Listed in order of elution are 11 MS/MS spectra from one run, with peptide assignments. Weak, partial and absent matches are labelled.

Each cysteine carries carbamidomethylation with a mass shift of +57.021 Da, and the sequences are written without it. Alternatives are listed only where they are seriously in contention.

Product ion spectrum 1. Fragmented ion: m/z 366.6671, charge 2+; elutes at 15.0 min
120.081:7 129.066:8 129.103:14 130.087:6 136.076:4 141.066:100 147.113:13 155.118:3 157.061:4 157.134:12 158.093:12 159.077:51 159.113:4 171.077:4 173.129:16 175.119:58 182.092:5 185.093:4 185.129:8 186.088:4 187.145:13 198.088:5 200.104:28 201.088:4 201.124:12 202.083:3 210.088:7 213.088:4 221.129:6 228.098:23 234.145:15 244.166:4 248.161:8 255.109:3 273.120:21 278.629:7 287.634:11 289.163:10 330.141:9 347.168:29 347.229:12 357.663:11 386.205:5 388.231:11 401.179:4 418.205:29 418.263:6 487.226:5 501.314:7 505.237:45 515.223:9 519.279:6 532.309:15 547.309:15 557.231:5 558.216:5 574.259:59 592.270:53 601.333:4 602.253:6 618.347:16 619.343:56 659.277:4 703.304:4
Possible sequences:
1. DGAAAGDR	0.85
PTMs: none
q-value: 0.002
Explained peaks:
  175.119 y1
  347.168 y3
  418.205 y4
  558.216 b7
  158.093 y1-NH3
  273.120 y2-NH3
  330.141 y3-NH3
  401.179 y4-NH3
  357.663 p-H2O^2

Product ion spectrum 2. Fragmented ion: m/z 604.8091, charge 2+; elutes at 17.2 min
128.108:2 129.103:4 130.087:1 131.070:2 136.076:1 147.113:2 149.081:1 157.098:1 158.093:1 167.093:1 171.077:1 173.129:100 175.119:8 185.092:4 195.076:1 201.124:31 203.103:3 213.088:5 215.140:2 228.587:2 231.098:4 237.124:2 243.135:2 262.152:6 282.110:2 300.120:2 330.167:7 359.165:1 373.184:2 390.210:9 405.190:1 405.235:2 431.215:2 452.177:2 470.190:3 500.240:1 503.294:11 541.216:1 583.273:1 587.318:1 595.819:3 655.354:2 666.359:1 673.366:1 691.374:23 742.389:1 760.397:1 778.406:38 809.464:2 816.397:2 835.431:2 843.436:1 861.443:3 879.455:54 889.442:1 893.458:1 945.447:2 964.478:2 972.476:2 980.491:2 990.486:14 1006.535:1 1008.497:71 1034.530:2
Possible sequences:
1. SIETSSTLQSR	0.99
PTMs: none
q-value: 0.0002
Explained peaks:
  175.119 y1
  262.152 y2
  390.210 y3
  503.294 y4
  691.374 y6
  778.406 y7
  879.455 y8
  1008.497 y9
  201.124 b2
  330.167 b3
  431.215 b4
  158.093 y1-NH3
  373.184 y3-NH3
  587.318 y5-NH3
  673.366 y6-H2O
  760.397 y7-H2O
  861.443 y8-H2O
  990.486 y9-H2O
  500.240 b5-H2O
  173.129 a2
  203.103 int(ET-CO)
  213.088 int(ET-H2O)
  215.140 int(TL)
  231.098 int(ET)
  243.135 int(IE)

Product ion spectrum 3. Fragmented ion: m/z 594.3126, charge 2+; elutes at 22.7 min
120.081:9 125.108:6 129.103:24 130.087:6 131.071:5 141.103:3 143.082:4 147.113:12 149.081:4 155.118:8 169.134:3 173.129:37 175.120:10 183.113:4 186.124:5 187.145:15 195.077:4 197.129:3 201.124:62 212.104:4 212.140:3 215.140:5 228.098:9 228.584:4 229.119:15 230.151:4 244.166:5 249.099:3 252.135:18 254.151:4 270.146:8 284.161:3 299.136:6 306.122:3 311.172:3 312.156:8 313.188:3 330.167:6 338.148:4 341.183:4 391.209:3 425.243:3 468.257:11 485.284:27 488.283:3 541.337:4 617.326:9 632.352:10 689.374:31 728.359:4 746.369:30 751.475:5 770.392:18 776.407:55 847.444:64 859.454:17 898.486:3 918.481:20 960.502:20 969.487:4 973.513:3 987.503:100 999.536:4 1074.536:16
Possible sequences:
1. STTKPMFTFK	0.70
Explained peaks:
  147.113 y1
  770.392 y6
  898.486 y7
  999.536 y8
  129.103 y1-H2O
  130.087 y1-NH3
  120.081 imm F

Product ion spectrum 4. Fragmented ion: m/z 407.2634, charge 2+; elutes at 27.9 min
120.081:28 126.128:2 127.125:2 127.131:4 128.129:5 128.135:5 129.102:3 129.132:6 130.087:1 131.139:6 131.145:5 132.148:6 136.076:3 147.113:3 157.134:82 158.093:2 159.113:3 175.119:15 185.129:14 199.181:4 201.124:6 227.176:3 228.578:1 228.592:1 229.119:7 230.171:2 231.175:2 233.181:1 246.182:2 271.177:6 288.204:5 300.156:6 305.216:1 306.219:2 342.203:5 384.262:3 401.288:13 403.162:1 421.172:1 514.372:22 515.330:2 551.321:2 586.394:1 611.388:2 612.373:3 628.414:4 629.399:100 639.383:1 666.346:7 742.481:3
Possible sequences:
1. AIDIILR	0.99
PTMs: none
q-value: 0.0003
Explained peaks:
  175.119 y1
  288.204 y2
  401.288 y3
  514.372 y4
  629.399 y5
  742.481 y6
  185.129 b2
  300.156 b3
  158.093 y1-NH3
  271.177 y2-NH3
  384.262 y3-NH3
  611.388 y5-H2O
  612.373 y5-NH3
  157.134 a2
  199.181 int(II-CO)
  201.124 int(ID-CO)
  227.176 int(II)
  229.119 int(ID)
  342.203 int(IDI)

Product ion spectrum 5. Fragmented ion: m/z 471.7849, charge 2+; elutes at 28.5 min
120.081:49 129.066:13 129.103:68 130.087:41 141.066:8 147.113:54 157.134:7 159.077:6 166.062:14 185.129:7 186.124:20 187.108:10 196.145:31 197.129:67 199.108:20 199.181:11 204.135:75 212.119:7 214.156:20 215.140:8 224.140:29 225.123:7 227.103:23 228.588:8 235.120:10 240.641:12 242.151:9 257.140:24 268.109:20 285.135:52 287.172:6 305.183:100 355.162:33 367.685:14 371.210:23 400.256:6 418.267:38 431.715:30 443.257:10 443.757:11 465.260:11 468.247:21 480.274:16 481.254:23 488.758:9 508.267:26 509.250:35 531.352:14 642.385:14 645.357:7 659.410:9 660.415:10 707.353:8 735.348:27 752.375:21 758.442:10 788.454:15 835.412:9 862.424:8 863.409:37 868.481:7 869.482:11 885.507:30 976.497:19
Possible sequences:
1. LALEVLER	0.50
Explained peaks:
  645.357 y5
  758.442 y6
  185.129 b2
  371.210 y6-NH3^2
  157.134 a2
Another precursor seems to contribute: QLFHPEQLITGK (3+), giving y1 147.113, y2 204.135, b2 242.151, y3 305.183, y4 418.267, y5 531.352, y6 659.410, b6 752.375, y7 788.454, y8 885.507

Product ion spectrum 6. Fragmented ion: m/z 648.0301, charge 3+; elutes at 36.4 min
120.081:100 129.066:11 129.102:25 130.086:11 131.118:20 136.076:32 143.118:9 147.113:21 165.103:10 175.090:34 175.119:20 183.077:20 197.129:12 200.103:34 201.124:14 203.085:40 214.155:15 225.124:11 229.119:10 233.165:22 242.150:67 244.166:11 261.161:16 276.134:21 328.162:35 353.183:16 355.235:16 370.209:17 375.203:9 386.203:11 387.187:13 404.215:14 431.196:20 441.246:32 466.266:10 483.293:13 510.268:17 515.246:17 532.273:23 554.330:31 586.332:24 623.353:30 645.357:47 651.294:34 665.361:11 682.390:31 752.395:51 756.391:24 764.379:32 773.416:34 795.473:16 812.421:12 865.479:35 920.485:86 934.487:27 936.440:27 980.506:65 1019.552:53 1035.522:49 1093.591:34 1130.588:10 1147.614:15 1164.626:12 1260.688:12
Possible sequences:
1. AQQLLQLQVFQLQQEK	0.99
PTMs: none
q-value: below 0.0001
Explained peaks:
  147.113 y1
  404.215 y3
  532.273 y4
  645.357 y5
  773.416 y6
  920.485 y7
  1019.552 y8
  1147.614 y9
  1260.688 y10
  200.103 b2
  328.162 b3
  441.246 b4
  554.330 b5
  682.390 b6
  795.473 b7
  129.102 y1-H2O
  130.086 y1-NH3
  386.203 y3-H2O
  387.187 y3-NH3
  515.246 y4-NH3
  756.391 y6-NH3
  1130.588 y9-NH3
  183.077 b2-NH3
  665.361 b6-NH3
  214.155 int(QL-CO)
  242.150 int(QL)
  276.134 int(FQ)
  355.235 int(QLL)
  370.209 int(QQL)
  375.203 int(QVF)
  483.293 int(QQLL)
  120.081 imm F

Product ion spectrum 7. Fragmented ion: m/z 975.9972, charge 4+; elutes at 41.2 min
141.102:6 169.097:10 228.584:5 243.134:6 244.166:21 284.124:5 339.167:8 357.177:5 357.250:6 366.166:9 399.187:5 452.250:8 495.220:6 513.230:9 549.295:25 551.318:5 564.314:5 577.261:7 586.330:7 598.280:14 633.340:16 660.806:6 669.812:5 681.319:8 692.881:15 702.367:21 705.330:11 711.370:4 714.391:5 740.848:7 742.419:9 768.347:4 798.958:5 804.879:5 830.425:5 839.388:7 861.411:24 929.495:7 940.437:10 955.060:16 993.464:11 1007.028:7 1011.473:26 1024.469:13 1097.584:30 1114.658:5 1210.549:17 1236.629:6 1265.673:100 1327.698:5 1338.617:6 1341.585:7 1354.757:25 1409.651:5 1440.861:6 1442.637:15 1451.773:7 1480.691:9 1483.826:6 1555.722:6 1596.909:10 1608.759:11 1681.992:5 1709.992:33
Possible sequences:
1. (pyro)-QKGDTPASATAPTEAAQIISAAGDTLSVPAPAVQPEESLK	0.90
PTMs: cyclisation to pyroglutamate on the N-terminus
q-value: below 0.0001
Explained peaks:
  702.367 y6
  830.425 y7
  929.495 y8
  1097.584 y10
  549.295 y10^2
  1265.673 y12
  633.340 y12^2
  1451.773 y14
  513.230 b5
  681.319 b7
  768.347 b8
  839.388 b9
  940.437 b10
  1011.473 b11
  1338.617 b14
  669.812 b14^2
  1409.651 b15
  705.330 b15^2
  1480.691 b16
  740.848 b16^2
  1608.759 b17
  804.879 b17^2
  495.220 b5-H2O
  993.464 b11-H2O
  660.806 b14-H2O^2
  141.102 int(PA-CO)
  169.097 int(PA)
  357.177 int(TPAS)
  399.187 int(APTE)
  564.314 int(PAPAVQ)
  598.280 int(PTEAAQ)

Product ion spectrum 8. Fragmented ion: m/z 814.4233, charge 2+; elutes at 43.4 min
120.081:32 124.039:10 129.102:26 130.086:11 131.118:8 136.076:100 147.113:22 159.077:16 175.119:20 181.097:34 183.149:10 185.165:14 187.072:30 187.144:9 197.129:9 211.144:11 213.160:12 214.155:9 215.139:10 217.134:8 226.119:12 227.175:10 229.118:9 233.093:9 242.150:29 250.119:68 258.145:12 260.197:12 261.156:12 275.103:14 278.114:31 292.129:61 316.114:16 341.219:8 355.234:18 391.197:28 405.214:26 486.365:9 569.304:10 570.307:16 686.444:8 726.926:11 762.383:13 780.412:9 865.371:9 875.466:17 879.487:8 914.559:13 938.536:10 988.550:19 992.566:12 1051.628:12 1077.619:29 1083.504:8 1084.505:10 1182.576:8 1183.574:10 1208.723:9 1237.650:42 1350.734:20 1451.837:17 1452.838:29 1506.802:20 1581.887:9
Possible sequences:
1. NYLCYDLAELLLK	0.99
PTMs: only the fixed ones
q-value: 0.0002
Explained peaks:
  147.113 y1
  260.197 y2
  486.365 y4
  686.444 y6
  914.559 y8
  1077.619 y9
  1237.650 y10
  1350.734 y11
  278.114 b2
  391.197 b3
  129.102 y1-H2O
  130.086 y1-NH3
  250.119 a2
  136.076 imm Y
Another precursor seems to contribute: YQLLQLVEPFGVISNHLILNK (3+), giving y2 261.156, b2 292.129, b3 405.214, y8 938.536, y9 1051.628, y13 1451.837

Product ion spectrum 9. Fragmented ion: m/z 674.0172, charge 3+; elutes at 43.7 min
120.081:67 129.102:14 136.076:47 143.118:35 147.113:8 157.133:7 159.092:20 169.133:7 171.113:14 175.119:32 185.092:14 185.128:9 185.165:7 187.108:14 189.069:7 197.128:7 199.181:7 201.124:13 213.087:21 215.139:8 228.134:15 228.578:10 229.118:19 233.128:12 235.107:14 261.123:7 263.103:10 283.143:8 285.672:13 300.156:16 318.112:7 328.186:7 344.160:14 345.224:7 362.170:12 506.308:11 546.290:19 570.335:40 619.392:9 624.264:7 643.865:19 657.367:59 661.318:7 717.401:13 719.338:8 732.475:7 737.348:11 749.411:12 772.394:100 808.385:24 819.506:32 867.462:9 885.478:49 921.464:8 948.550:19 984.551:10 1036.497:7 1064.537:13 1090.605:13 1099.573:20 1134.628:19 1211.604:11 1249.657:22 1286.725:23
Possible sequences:
1. FDPYTLAIDVLDSPQAVR	0.99
PTMs: none
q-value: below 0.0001
Explained peaks:
  175.119 y1
  345.224 y3
  570.335 y5
  285.672 y5^2
  657.367 y6
  772.394 y7
  885.478 y8
  984.551 y9
  1099.573 y10
  749.411 y14^2
  263.103 b2
  624.264 b5
  737.348 b6
  808.385 b7
  921.464 b8
  1036.497 b9
  867.462 y8-H2O
  719.338 b6-H2O
  235.107 a2
  143.118 int(AV-CO)
  157.133 int(LA-CO)
  171.113 int(AV)
  185.092 int(SP)
  185.128 int(LA)
  197.128 int(TL-H2O)
  201.124 int(ID-CO)
  213.087 int(DP)
  215.139 int(TL)
  229.118 int(ID)
  233.128 int(PY-CO)
  261.123 int(PY)
  300.156 int(AID)
  328.186 int(IDV)
  344.160 int(PYT-H2O)
  362.170 int(PYT)
  546.290 int(PYTLA)
  120.081 imm F
  136.076 imm Y

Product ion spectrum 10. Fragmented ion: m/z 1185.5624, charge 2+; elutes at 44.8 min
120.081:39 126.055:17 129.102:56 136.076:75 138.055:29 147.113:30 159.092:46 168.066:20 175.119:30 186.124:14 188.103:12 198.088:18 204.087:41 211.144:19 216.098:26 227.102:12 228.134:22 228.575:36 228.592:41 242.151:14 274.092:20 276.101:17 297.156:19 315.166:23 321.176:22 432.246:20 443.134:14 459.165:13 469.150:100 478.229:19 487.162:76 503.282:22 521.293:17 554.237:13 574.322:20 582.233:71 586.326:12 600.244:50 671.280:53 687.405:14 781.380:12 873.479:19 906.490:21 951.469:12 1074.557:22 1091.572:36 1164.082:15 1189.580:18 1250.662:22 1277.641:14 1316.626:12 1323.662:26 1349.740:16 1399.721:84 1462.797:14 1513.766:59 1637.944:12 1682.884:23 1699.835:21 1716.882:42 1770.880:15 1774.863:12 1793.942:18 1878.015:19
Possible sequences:
1. (pyro)-QCNTLAWNPLDSNWLAAGLDK	0.99
PTMs: cyclisation to pyroglutamate on the N-terminus
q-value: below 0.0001
Explained peaks:
  147.113 y1
  432.246 y4
  503.282 y5
  574.322 y6
  687.405 y7
  873.479 y8
  1074.557 y10
  1189.580 y11
  1399.721 y13
  1513.766 y14
  1699.835 y15
  1770.880 y16
  487.162 b4
  600.244 b5
  671.280 b6
  129.102 y1-H2O
  469.150 b4-H2O
  582.233 b5-H2O
  459.165 a4
  188.103 int(NT-CO)
  198.088 int(NT-H2O)
  211.144 int(PL)
  216.098 int(NT)
  242.151 int(AGL)
  159.092 imm W

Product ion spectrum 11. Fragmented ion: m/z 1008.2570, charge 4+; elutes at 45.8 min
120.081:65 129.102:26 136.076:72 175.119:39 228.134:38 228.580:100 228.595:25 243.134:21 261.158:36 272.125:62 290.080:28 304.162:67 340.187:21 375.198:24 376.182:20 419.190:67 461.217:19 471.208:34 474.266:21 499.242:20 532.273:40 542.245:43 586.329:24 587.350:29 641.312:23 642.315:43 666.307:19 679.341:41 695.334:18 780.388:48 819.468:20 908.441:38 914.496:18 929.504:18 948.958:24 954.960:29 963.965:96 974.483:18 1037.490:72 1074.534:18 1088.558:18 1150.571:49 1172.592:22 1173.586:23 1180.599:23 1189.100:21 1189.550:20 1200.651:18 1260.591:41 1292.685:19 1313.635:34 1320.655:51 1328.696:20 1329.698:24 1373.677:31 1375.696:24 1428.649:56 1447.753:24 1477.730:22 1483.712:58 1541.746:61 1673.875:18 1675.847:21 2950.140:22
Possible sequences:
1. LNSTGEVPVLIHGENIICEATQIIDYLEQTFLDER	0.90
PTMs: only the fixed ones
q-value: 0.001
Explained peaks:
  175.119 y1
  304.162 y2
  419.190 y3
  532.273 y4
  679.341 y5
  780.388 y6
  908.441 y7
  1037.490 y8
  1150.571 y9
  1313.635 y10
  1428.649 y11
  1541.746 y12
  228.134 b2
  1673.875 b16
  1292.685 b24-H2O^2
  120.081 imm F
  136.076 imm Y

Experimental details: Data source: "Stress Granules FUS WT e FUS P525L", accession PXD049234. The specimen is from Homo sapiens. The digesting enzyme was trypsin. Recorded with HCD fragmentation (instrument: Orbitrap Exploris 480).